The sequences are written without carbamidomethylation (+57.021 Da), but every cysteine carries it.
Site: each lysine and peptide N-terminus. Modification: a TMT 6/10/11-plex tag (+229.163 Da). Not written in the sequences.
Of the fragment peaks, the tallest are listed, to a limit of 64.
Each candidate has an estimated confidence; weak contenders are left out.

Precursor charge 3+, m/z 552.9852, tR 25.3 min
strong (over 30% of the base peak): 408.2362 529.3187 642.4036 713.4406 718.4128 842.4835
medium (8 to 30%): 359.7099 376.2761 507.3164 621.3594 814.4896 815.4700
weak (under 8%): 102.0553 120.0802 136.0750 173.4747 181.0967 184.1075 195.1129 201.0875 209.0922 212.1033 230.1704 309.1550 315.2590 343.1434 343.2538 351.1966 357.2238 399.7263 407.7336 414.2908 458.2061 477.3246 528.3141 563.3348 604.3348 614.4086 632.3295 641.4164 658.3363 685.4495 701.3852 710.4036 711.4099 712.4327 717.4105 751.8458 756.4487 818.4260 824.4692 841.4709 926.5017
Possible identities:
1. LADIAEPPNMK (99%)
PTMs: only the fixed ones; Elemental formula: C68[13C]8H127N15[15N]2O21S; Monoisotopic mass: 1655.9322 Da; Precursor error: +0.9 ppm; Explained intensity: 93%; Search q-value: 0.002; Protein's organism: Chlamydomonas reinhardtii; Residues the ladder does not order: none
Fragment assignments:
| m/z | ion |
|---|---|
| 102.0553 | imm E |
| 184.1075 | internal PN-CO |
| 195.1129 | internal PP |
| 201.0875 | internal AE |
| 212.1033 | internal PN |
| 230.1704 | whole tag |
| 309.1550 | internal PPN |
| 315.2590 | a1 |
| 343.1434 | internal PNM |
| 343.2538 | b1 |
| 351.1966 | y4-NH3++ |
| 359.7099 | y4++ |
| 376.2761 | y1 |
| 399.7263 | y5-NH3++ |
| 408.2362 | y5++ |
| 414.2908 | b2 |
| 507.3164 | y2 |
| 529.3187 | b3 |
| 604.3348 | y3-NH3 |
| 614.4086 | a4 |
| 621.3594 | y3 |
| 642.4036 | b4 |
| 685.4495 | a5 |
| 701.3852 | y4-NH3 |
| 713.4406 | b5 |
| 718.4128 | y4 |
| 814.4896 | a6 |
| 815.4700 | y5 |
| 824.4692 | b6-H2O |
| 842.4835 | b6 |
| 926.5017 | y6-H2O |

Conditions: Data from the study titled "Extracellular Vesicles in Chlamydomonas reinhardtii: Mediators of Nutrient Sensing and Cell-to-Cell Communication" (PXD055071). The sample is from Chlamydomonas reinhardtii. Recorded for this sample: material: extracellular vesicles from culture medium. Protein cleavage by trypsin. Mass spectrometer Orbitrap Fusion, fragmentation HCD.